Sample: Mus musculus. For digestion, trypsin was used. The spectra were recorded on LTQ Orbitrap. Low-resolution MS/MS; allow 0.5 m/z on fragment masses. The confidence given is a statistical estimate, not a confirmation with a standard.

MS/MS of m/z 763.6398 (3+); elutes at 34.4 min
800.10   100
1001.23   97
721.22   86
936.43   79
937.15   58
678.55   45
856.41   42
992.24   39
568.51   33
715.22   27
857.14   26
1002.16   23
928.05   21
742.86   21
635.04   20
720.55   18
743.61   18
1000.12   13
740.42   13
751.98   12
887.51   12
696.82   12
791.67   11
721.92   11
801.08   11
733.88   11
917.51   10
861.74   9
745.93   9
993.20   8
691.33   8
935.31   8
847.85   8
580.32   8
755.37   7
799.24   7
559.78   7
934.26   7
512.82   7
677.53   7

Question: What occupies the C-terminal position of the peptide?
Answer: Arginine, written R.

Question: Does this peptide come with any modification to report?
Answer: Yes. Modification entry: carbamidomethylation on C3, carbamidomethylation on C5, carbamidomethylation on C17 and a heavy SILAC label on R19.

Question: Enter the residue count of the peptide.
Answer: Number of residues: 19.

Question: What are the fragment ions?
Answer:
y7	887.51
y8++	512.82
y10++	635.04
y11++	678.55
y12++	742.86
y13++	800.10
y14++	856.41
y15++	936.43
y16++	1001.23
b6	691.33
b8	934.26
b15++	861.74
b10-H2O++	559.78
y4 or b10++	568.51
y17+++ or b13-H2O++	721.22

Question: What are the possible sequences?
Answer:
  AGC[Carbamidomethyl]EC[Carbamidomethyl]LNESDEHGFDNC[Carbamidomethyl]LR[Label:13C(6)]: confident, 98%

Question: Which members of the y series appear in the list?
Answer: y7, y8, y10, y11, y12, y13, y14, y15 and y16.